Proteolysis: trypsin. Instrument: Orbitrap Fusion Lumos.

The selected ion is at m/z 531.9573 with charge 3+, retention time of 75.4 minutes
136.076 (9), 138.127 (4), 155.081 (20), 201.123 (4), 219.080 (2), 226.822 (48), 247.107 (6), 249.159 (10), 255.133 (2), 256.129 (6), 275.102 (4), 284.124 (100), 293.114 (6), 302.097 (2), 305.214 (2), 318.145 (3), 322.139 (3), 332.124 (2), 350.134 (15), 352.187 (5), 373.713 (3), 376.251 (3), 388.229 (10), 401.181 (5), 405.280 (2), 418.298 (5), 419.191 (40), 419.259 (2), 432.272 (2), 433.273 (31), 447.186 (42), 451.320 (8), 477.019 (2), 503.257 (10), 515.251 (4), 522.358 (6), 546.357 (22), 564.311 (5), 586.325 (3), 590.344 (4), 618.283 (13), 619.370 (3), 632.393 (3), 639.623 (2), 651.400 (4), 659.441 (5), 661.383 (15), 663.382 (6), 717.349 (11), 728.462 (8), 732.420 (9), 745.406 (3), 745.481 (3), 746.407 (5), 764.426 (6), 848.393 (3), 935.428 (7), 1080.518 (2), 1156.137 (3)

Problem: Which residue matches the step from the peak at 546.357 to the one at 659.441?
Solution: Between the peaks lies a gap of 113.084, matching leucine or isoleucine (L/I), for which the residue mass is 113.084.

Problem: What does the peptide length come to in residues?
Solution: 12 amino acid residues.

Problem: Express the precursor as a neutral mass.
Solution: In daltons, 1592.850, from (m/z − 1.00728) × 3.

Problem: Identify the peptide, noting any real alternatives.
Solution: [+304.2071]-QILSMVDDAAAR, probability 0.99

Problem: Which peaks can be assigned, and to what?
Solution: 388.229 y4+, 503.257 y5+, 618.283 y6+, 717.349 y7+, 848.393 y8+, 935.428 y9+, 433.273 b1+, 546.357 b2+, 659.441 b3+, 728.462 b4-H2O+, 405.280 a1+, 302.097 internal-DDA, 305.214 intact tag
Apparently also in the isolation window: [+304.2071]-GDLAAIVEAK[+304.2071], 3+, precursor 532.33. Ions: 451.320 y1+, 522.358 y2+, 590.344 b3+, 651.400 y3+, 661.383 b4+, 732.420 b5+